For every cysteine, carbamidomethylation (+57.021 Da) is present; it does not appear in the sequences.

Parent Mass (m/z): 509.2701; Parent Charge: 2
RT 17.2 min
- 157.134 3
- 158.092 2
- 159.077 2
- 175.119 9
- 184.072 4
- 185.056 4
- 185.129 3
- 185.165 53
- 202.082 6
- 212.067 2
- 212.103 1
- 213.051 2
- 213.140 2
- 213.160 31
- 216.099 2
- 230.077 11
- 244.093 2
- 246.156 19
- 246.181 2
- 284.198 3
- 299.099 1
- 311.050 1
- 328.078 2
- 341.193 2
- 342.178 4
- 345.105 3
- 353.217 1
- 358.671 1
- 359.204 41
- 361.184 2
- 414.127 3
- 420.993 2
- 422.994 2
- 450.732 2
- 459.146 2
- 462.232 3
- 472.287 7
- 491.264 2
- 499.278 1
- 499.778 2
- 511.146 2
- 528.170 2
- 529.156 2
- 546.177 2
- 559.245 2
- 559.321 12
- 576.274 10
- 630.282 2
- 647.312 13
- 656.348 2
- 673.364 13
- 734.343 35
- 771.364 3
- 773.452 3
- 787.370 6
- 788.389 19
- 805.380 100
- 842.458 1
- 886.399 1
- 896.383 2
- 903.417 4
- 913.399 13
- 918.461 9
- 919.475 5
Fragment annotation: 175.119 y1+ +R | 246.156 y2+ +A | 361.184 y3+ +D | 462.232 y4+ +T | 576.274 y5+ +N | 647.312 y6+ +A | 734.343 y7+ +S | 805.380 y8+ +A | 918.461 y9+ +L | 213.160 b2+ +VL | 284.198 b3+ +A | 158.092 y1-NH3+ | 559.245 y5-NH3+ | 630.282 y6-NH3+ | 358.671 y7-H2O++ | 787.370 y8-H2O+ | 450.732 y9-H2O++ | 353.217 b4-H2O+ | 185.165 a2+ | 157.134 LA-CO internal | 159.077 AS internal | 185.129 LA internal | 216.099 NT internal
Peptide call: VLASANTDAR, 0.99
Mods: none
Elemental formula: C41H72N14O16
Monoisotopic mass: 1016.5251 Da
Precursor error: +0.6 ppm
Matched intensity: 61%
Bonds covered: 9 of 9
Protein: RCK C-terminal domain-containing protein (aq_414, O66730)
Organism: Aquifex aeolicus
Likely also present: NDDNSIPSR (2+, m/z 509.23): 230.077 b2+ | 345.105 b3+ | 359.204 y3+ | 459.146 b4+ | 472.287 y4+ | 546.177 b5+ | 559.321 y5+ | 673.364 y6+ | 788.389 y7+ | 903.417 y8+

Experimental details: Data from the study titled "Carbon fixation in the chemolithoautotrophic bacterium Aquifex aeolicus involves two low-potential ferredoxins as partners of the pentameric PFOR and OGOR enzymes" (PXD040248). Taxon: Aquifex aeolicus. Sample conditions: strain: VF5; material: cells; medium: SME mineral medium with thiosulfate under H2/CO2; time: late exponential phase; extract: total protein extract (5% SDS), S-Trap digestion. Digestion: trypsin. MS/MS on Q Exactive, fragmentation by HCD.